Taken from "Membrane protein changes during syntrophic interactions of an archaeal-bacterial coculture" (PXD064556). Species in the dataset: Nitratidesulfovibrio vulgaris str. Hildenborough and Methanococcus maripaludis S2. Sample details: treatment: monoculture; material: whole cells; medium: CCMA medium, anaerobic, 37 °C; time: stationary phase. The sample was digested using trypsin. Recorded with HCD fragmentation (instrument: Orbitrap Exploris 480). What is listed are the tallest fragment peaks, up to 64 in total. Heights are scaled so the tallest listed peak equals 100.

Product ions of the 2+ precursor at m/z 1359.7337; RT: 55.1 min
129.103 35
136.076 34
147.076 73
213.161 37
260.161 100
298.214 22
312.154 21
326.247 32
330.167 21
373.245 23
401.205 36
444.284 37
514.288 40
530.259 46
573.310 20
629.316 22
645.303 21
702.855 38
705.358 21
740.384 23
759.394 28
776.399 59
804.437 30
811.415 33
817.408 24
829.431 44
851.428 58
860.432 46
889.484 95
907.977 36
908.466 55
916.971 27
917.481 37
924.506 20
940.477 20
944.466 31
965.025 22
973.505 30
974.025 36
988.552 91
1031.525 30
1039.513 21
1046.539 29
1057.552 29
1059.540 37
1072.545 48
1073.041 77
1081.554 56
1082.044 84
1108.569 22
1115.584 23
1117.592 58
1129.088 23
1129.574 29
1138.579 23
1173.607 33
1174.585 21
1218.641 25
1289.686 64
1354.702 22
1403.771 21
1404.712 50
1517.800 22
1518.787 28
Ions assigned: 260.161: y2, 889.484: b8, 988.552: b9, 1073.041: b20-NH3^2+, 147.076: y1, 1289.686: b12, 776.399: b7, 1117.592: b10, 851.428: b16-H2O^2+, 1081.554: b20^2+, 908.466: b17-NH3^2+, 1404.712: b13, 1072.545: b20-H2O^2+, 860.432: b16^2+, 702.855: b13^2+, 213.161: internal IV, 444.284: y4, 917.481: b17^2+ 13C, 401.205: internal VETA, 907.977: b17-H2O^2+, 136.076: imm Y, 1173.607: b22^2+, 973.505: b18^2+, 1129.574: b21-NH3^2+, 759.394: b14^2+, 916.971: b17^2+, 1218.641: b11, 1129.088: b21-H2O^2+, 373.245: y3, 298.214: internal IAI, 1517.800: b14, 330.167: internal VET, 312.154: internal VET-H2O, 573.310: b5-NH3
Proposed sequence: AIYNKGEIVETADIDSLIDTIAIIQ (prob. 0.99)
Modifications: none
Elemental formula: C121H200N28O42
Theoretical neutral mass: 2717.4375 Da
Precursor error: +5.6 ppm
Protein's organism: Methanococcus maripaludis
Neutral mass: 2717.453 Da